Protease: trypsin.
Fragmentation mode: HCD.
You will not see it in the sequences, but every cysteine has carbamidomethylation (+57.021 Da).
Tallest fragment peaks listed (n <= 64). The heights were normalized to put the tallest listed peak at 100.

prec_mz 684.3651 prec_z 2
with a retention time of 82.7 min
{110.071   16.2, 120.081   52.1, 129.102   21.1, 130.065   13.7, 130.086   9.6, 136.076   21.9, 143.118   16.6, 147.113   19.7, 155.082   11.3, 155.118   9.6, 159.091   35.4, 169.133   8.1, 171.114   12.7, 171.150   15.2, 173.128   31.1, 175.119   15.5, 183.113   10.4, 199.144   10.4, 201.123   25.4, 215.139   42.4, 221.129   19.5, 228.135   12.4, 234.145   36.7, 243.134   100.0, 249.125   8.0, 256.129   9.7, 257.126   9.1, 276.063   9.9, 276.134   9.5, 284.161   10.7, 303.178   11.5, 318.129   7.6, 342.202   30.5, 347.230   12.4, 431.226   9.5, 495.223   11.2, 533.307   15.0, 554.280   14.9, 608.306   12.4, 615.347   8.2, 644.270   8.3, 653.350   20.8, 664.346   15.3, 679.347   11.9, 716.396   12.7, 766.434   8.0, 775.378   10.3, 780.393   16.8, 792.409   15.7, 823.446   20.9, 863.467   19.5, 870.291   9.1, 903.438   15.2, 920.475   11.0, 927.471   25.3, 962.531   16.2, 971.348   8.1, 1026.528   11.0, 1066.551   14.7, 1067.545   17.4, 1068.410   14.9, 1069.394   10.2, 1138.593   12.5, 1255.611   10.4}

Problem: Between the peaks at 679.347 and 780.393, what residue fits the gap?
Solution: A difference of 101.046 is observed; it matches threonine (T), residue mass 101.048.

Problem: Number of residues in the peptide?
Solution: It has 12 residues.

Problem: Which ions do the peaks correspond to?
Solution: 147.113 (y1 +K) | 234.145 (y2 +S) | 495.223 (y4 +M[Oxidation]N) | 608.306 (y5 +L) | 679.347 (y6 +A) | 780.393 (y7 +T) | 1026.528 (y9 +VF) | 243.134 (b2 +LE) | 342.202 (b3 +V) | 129.102 (y1-H2O) | 130.086 (y1-NH3) | 431.226 (y4-CH4SO) | 615.347 (y6-CH4SO) | 716.396 (y7-CH4SO) | 863.467 (y8-CH4SO) | 962.531 (y9-CH4SO) | 215.139 (a2) | 120.081 (imm(F))

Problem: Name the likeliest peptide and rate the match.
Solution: LEVVFTALM[Oxidation]NSK [firm, 99%]

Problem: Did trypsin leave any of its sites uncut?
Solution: No missed sites.

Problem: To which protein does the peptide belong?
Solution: Cholesteryl ester transfer protein (CETP, P11597), residues 442 to 453.

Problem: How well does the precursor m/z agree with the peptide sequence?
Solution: -0.7 ppm, based on a calculated m/z of 684.3656.

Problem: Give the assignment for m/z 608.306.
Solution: m/z: 608.306 | Ion: y5 | Description: the last 5 residues (LMNSK), charge 1+